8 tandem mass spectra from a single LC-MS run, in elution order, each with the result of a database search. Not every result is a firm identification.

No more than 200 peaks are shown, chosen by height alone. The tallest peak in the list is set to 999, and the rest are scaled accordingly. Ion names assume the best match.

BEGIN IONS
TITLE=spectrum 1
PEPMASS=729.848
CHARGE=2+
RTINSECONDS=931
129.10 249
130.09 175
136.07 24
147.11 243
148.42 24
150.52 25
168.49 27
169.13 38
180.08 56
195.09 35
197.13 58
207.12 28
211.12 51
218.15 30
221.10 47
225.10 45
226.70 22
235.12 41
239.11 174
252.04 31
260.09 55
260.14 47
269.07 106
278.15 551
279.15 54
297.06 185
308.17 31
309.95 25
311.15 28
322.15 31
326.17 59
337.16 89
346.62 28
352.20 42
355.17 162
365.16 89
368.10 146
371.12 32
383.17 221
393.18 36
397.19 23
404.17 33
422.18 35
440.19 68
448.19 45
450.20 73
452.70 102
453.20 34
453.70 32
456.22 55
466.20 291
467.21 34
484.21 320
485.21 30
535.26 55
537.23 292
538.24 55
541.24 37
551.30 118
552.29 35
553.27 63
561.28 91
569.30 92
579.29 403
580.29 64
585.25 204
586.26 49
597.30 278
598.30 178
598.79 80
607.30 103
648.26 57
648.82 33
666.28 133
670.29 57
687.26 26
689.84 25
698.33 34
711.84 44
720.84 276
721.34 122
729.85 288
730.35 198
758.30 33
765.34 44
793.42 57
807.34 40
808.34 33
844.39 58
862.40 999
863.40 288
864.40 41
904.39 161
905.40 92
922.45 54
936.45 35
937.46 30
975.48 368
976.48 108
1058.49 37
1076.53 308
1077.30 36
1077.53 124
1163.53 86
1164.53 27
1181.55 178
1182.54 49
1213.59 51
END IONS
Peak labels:
129.10: y1-H2O
130.09: y1-NH3
147.11: y1
169.13: internal PV-CO
197.13: internal PV
211.12: internal TH-CO
221.10: internal TH-H2O
239.11: internal TH
260.09: internal SGD
260.14: y2-H2O
278.15: y2
279.15: y2 13C
326.17: internal PVE
352.20: internal HTL
355.17: a4
365.16: b4-H2O
383.17: b4
393.18: y3
397.19: internal GTHT
450.20: y4
456.22: a5
466.20: b5-H2O
467.21: b5-H2O 13C
484.21: b5
485.21: b5 13C
537.23: y5
538.24: y5 13C
569.30: a6
579.29: b6-H2O
580.29: b6-H2O 13C
585.25: internal PVESGD
586.26: internal PVESGD 13C
597.30: b6
598.30: y11-H2O++
598.79: y11-H2O++ 13C
607.30: y11++
648.26: y6-H2O
648.82: y12-H2O++
666.28: y6
720.84: p-H2O++
721.34: p-H2O++ 13C
729.85: p++
730.35: p++ 13C
765.34: y7
793.42: b8
844.39: y8-H2O
862.40: y8
863.40: y8 13C
864.40: y8 13C2
922.45: b9
975.48: y9
976.48: y9 13C
1076.53: y10
1077.53: y10 13C
1163.53: b12-H2O
1164.53: b12-H2O 13C
1181.55: b12
1182.54: b12 13C
1213.59: y11
Leading candidate: SGTHTLPVESGDMK
ID confidence: 99%
Chemical formula: C60H99N17O23S | Theoretical neutral mass: 1457.6820 Da | Cleavages seen: 11 of 13 | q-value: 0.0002

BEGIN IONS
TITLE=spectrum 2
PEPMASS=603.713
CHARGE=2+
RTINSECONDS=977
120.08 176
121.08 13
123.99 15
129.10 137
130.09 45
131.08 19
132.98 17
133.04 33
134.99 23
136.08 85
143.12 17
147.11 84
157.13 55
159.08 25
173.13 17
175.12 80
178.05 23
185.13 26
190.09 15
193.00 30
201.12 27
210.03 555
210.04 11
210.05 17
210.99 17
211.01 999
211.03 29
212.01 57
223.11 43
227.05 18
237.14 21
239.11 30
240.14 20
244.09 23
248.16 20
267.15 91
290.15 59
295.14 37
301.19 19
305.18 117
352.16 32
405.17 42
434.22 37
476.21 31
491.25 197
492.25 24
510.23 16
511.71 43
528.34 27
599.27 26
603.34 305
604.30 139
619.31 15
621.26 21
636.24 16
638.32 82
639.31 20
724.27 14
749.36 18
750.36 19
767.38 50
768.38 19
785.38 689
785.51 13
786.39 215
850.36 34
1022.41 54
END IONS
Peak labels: none
Leading candidate: unidentified

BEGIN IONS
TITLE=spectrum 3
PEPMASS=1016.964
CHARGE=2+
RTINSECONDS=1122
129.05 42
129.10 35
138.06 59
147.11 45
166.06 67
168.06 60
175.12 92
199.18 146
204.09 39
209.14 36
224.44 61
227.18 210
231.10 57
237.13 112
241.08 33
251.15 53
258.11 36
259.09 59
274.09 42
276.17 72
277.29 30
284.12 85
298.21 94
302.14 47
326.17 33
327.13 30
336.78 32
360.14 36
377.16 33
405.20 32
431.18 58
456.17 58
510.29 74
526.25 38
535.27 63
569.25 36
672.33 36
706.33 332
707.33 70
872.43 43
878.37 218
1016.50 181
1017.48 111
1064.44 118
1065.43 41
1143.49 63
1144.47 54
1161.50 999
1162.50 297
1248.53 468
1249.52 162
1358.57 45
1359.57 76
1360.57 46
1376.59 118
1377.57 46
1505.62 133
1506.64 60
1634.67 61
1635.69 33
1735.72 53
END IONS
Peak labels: none
Leading candidate: unidentified

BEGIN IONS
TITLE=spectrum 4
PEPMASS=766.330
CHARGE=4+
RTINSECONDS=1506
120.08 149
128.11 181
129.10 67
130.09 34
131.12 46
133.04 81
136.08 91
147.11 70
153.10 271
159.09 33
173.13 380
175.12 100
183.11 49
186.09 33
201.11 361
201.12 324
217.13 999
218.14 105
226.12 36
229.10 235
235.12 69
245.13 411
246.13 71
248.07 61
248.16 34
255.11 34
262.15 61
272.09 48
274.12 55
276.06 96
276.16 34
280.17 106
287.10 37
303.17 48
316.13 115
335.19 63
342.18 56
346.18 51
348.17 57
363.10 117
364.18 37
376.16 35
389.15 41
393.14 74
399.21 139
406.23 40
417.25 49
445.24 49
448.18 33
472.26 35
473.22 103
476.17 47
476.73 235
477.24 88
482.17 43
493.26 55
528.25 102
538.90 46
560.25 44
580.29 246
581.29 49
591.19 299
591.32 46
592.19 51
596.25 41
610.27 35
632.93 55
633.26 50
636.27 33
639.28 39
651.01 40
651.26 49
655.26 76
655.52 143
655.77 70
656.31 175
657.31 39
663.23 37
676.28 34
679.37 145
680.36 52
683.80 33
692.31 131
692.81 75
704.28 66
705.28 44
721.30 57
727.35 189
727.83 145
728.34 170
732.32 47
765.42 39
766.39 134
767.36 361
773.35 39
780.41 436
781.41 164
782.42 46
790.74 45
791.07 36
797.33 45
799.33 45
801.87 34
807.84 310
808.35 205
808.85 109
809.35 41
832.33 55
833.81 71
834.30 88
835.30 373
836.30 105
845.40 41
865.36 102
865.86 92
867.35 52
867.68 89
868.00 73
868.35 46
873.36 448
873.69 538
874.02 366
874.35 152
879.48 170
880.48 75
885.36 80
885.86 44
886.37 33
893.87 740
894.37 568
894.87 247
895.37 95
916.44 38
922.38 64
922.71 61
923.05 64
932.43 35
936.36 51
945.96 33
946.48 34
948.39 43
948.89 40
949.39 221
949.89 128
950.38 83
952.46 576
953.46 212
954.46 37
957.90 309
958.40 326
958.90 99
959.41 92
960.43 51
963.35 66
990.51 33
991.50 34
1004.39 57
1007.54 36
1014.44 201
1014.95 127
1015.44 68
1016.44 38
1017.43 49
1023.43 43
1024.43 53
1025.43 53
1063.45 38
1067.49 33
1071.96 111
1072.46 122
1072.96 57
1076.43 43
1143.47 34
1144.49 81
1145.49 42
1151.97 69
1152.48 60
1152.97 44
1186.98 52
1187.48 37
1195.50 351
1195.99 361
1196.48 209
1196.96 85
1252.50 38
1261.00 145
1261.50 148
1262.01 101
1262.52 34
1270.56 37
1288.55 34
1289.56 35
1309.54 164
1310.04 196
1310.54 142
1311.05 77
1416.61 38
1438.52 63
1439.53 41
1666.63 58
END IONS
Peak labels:
120.08: immonium F
133.04: immonium C(cam)
173.13: a2
175.12: y1
183.11: b2-H2O
186.09: internal QG
201.11: internal PM-CO
201.12: b2
226.12: internal PQ
229.10: internal PM
245.13: y2-NH3
246.13: y2-NH3 13C
248.07: internal SC(cam)
262.15: y2
276.06: internal C(cam)D
280.17: b3-H2O
316.13: internal PMS
342.18: internal PFP
346.18: internal TPF
363.10: internal SC(cam)D
364.18: y6++
389.15: internal C(cam)DL
399.21: y3
417.25: a4
445.24: b4
473.22: internal PFPM
476.73: y8++
477.24: y8++ 13C
528.25: y4
538.90: y13+++
560.25: internal PFPMS
591.19: internal PMSC(cam)D
592.19: internal PMSC(cam)D 13C
596.25: y15+++
639.28: y5-NH3
656.31: y5
657.31: y5 13C
683.80: y11-NH3++
692.31: y11++
692.81: y11++ 13C
704.28: internal PMSC(cam)DL
705.28: internal PMSC(cam)DL 13C
727.35: y6
727.83: y12++
728.34: y12++ 13C
797.33: y20+++
799.33: y13-NH3++
807.84: y13++
808.35: y13++ 13C
808.85: y13++ 13C2
809.35: y13++ 13C3
865.36: y14++
865.86: y14++ 13C
873.36: y22+++
873.69: y22+++ 13C
874.02: y22+++ 13C2
885.36: y15-NH3++
885.86: y15-NH3++ 13C
886.37: y15-NH3++ 13C2
893.87: y15++
894.37: y15++ 13C
894.87: y15++ 13C2
895.37: y15++ 13C3
922.38: y23+++
922.71: y23+++ 13C
923.05: y23+++ 13C2
949.39: y16-NH3++
949.89: y16-NH3++ 13C
952.46: y8
953.46: y8 13C
954.46: y8 13C2
957.90: y16++
958.40: y16++ 13C
958.90: y16++ 13C2
1014.44: y17++
1014.95: y17++ 13C
1015.44: y17++ 13C2
1017.43: b9-H2O
1063.45: y18-NH3++
1067.49: y9
1071.96: y18++
1072.46: y18++ 13C
1072.96: y18++ 13C2
1143.47: y19-NH3++
1151.97: y19++
1152.48: y19++ 13C
1186.98: y20-NH3++
1187.48: y20-NH3++ 13C
1195.50: y20++
1252.50: y21-NH3++
1261.00: y21++
1261.50: y21++ 13C
1262.01: y21++ 13C2
1309.54: y22++
1310.04: y22++ 13C
1310.54: y22++ 13C2
1311.05: y22++ 13C3
Leading candidate: VTPFPMSC(cam)DLQGDC(cam)AC(cam)RDPQAQEHSR
ID confidence: 99%
Chemical formula: C123H192N40O44S4 | Theoretical neutral mass: 3061.2899 Da | Cleavages seen: 22 of 25 | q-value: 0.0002

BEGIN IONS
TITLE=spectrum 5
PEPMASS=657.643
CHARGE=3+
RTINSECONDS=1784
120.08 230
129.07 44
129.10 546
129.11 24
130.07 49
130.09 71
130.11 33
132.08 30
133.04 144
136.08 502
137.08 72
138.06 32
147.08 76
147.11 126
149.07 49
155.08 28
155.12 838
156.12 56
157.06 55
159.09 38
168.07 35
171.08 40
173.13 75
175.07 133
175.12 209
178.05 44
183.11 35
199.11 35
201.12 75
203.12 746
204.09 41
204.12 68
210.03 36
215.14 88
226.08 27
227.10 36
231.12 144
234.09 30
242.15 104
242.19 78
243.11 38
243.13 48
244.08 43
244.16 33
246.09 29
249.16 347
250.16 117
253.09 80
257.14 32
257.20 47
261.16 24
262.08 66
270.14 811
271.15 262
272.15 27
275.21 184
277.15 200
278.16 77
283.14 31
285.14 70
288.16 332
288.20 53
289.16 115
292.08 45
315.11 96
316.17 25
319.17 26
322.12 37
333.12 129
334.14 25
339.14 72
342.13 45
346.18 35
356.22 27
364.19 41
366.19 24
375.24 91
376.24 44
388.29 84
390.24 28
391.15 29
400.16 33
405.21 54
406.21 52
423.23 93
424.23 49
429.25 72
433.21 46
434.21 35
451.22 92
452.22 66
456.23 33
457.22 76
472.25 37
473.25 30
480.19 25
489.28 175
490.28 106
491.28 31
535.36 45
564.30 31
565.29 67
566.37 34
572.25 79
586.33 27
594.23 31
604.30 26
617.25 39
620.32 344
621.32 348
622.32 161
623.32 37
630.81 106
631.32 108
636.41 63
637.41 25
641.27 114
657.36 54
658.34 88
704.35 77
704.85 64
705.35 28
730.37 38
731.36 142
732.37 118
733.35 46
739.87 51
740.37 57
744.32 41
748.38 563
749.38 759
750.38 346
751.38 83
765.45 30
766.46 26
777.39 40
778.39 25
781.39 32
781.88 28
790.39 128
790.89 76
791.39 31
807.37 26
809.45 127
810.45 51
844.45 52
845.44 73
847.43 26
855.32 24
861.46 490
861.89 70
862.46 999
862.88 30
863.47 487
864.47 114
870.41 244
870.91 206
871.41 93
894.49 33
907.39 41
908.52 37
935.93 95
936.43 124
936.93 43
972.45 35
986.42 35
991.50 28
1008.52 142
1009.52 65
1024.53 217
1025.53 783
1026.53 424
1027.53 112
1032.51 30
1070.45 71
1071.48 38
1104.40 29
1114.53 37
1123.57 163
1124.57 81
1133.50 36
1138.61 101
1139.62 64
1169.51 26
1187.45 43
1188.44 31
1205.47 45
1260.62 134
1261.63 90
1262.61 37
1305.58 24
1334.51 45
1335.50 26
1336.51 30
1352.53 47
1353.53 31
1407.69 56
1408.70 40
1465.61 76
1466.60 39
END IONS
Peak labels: none
Leading candidate: unassigned

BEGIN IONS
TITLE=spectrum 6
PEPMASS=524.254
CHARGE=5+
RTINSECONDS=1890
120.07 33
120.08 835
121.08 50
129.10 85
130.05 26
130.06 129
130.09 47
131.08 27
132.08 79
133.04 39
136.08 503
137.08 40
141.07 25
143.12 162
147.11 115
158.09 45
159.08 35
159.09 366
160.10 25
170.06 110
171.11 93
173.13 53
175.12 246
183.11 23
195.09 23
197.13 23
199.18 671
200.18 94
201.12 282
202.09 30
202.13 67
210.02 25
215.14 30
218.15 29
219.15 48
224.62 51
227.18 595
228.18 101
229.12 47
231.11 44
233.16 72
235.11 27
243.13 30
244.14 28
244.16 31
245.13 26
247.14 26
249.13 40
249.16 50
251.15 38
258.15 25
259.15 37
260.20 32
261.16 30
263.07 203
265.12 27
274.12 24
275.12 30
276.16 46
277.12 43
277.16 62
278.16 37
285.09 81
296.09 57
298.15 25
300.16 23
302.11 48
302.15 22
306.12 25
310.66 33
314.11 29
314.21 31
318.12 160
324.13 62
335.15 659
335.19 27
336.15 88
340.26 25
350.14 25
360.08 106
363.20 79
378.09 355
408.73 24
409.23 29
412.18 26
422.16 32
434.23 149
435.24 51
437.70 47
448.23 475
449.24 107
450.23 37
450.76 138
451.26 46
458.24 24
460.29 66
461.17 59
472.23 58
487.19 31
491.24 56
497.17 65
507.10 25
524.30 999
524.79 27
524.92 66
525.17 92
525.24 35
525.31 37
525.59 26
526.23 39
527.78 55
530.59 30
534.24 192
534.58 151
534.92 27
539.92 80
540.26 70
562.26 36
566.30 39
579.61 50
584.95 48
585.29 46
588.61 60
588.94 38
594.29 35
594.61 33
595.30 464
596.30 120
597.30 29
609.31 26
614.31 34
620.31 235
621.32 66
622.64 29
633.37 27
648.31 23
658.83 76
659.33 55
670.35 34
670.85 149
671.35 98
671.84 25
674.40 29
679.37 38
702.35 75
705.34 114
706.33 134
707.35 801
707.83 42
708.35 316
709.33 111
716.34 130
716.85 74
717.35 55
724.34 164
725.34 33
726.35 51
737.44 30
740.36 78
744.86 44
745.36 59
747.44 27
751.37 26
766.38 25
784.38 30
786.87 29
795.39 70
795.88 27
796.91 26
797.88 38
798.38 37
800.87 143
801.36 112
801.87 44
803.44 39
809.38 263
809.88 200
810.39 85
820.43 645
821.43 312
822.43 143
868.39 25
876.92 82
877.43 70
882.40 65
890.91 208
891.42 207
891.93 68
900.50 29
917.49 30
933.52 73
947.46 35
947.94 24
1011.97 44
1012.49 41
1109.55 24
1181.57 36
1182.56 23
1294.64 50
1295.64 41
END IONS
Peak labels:
120.08: immonium F
121.08: immonium F 13C
133.04: immonium C(cam)
136.08: immonium Y
137.08: immonium Y 13C
158.09: y1-NH3
159.09: immonium W
160.10: immonium W 13C
175.12: y1
195.09: internal HG
199.18: internal IL-CO
200.18: internal IL-CO 13C
215.14: internal IE-CO
224.62: y3++
227.18: internal IL
228.18: internal IL 13C
233.16: internal FI-CO
243.13: internal IE
251.15: internal HI
261.16: internal FI
274.12: a2
298.15: y4++
302.11: b2
306.12: internal HGE-H2O
318.12: y2-NH3
324.13: internal HGE
335.15: y2
336.15: y2 13C
350.14: internal GEY
448.23: y3
449.24: y3 13C
487.19: internal HGEY
526.23: b8-NH3++
539.92: b13+++
540.26: b13+++ 13C
595.30: y4
596.30: y4 13C
597.30: y4 13C2
706.33: y5-H2O
707.35: b11-H2O++
707.83: b11-NH3++
716.34: b11++
724.34: y5
725.34: y5 13C
744.86: b12++
745.36: b12++ 13C
766.38: y12-H2O++
800.87: b13-NH3++
801.36: b13-NH3++ 13C
801.87: b13-NH3++ 13C2
809.38: b13++
809.88: b13++ 13C
810.39: b13++ 13C2
882.40: b14-NH3++
890.91: b14++
891.42: b14++ 13C
891.93: b14++ 13C2
947.46: b15++
1011.97: b16++
1294.64: b10
1295.64: b10 13C
Leading candidate: WDFDNRPHILHGEYIEFIC(cam)R
ID confidence: 99%
Chemical formula: C120H169N33O32S | Theoretical neutral mass: 2616.2332 Da | Cleavages seen: 11 of 19 | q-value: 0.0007

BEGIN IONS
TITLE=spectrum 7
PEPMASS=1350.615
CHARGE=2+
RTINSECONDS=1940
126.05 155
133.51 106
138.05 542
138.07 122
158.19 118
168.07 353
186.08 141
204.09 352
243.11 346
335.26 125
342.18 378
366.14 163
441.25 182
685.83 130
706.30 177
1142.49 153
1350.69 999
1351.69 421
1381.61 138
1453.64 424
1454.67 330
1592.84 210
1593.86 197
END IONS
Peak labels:
243.11: b2
342.18: b3
441.25: b4
706.30: y5
1142.49: y9
1453.64: y12
Leading candidate: NQVVLTMTNMDPVDTATYYC(cam)AHR
ID confidence: 90%
Chemical formula: C114H178N32O38S3 | Theoretical neutral mass: 2699.2142 Da | Cleavages seen: 6 of 22 | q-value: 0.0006

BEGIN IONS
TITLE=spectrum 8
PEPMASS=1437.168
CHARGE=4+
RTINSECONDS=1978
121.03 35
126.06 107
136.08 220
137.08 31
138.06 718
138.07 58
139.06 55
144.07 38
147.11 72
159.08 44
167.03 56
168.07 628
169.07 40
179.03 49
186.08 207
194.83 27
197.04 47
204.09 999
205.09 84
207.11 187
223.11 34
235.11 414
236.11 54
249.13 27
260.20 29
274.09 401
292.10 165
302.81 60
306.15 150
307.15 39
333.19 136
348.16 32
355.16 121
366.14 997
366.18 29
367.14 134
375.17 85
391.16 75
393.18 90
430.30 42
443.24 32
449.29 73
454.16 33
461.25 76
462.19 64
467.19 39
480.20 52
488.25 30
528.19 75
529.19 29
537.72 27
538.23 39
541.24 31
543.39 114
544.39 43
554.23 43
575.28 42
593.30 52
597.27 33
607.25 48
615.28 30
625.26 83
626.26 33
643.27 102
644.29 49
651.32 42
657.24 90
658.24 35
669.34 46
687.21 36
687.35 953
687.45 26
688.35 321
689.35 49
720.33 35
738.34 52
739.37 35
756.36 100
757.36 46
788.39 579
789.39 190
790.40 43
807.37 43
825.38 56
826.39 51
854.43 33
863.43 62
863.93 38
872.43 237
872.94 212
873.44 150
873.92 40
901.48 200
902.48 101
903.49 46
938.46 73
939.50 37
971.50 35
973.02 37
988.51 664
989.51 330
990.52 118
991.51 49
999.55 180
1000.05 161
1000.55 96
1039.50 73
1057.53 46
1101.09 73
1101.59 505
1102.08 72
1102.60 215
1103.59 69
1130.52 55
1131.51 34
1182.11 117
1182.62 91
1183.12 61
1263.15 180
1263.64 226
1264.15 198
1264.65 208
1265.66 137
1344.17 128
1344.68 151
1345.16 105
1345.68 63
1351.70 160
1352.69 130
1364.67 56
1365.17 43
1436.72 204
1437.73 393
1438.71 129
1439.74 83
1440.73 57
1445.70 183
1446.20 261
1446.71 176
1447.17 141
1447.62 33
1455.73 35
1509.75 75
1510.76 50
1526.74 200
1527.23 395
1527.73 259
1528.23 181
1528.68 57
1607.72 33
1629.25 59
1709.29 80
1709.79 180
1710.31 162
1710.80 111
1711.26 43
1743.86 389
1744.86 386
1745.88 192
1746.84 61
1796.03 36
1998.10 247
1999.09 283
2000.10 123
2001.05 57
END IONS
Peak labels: none
Leading candidate: none found

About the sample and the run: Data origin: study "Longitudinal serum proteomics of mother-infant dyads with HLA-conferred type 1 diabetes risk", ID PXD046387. Sample: Homo sapiens. The sample: material: serum; clinical group: HLA-conferred type 1 diabetes risk; time: time of delivery. Protease: trypsin. The measurements used Q Exactive HF as the mass spectrometer and HCD for fragmentation.